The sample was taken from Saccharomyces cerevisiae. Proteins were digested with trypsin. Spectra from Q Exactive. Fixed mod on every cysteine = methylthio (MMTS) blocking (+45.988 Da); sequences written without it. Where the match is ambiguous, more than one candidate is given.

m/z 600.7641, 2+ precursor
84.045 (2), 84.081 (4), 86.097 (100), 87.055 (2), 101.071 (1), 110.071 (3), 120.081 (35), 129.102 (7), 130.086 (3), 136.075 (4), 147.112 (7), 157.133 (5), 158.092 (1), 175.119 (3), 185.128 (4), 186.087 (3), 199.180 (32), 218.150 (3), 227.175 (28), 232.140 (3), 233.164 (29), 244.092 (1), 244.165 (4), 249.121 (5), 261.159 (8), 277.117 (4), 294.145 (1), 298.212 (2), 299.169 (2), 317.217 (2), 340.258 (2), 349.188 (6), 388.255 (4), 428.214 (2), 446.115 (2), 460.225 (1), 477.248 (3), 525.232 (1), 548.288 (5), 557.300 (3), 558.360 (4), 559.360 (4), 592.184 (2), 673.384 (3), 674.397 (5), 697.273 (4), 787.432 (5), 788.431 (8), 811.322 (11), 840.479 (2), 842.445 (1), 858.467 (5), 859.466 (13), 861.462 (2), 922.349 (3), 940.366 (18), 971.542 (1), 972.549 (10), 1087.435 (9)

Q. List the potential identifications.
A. {"IFENCAQMAK": 0.99}

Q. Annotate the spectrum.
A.
m/z 84.045: E-18 immonium
m/z 84.081: K-17 immonium
m/z 86.097: L/I immonium
m/z 87.055: N immonium
m/z 101.071: Q immonium
m/z 120.081: F immonium
m/z 129.102: y1-18
m/z 130.086: y1-17
m/z 147.112: y1
m/z 218.150: y2
m/z 233.164: a2
m/z 244.092: internal EN
m/z 249.121: internal FE-28
m/z 261.159: b2
m/z 277.117: internal FE
m/z 349.188: y3
m/z 460.225: y4-17
m/z 477.248: y4
m/z 548.288: y5
m/z 811.322: y7
m/z 922.349: y8-18
m/z 940.366: y8
m/z 1087.435: y9

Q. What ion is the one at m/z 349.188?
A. m/z 349.188 corresponds to y3, i.e. the last 3 residues (MAK), charge 1+.

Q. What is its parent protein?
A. C-22 sterol desaturase ERG5 (ERG5, P54781), residues 274 to 283.

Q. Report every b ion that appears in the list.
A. b2.

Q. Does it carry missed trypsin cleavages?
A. No.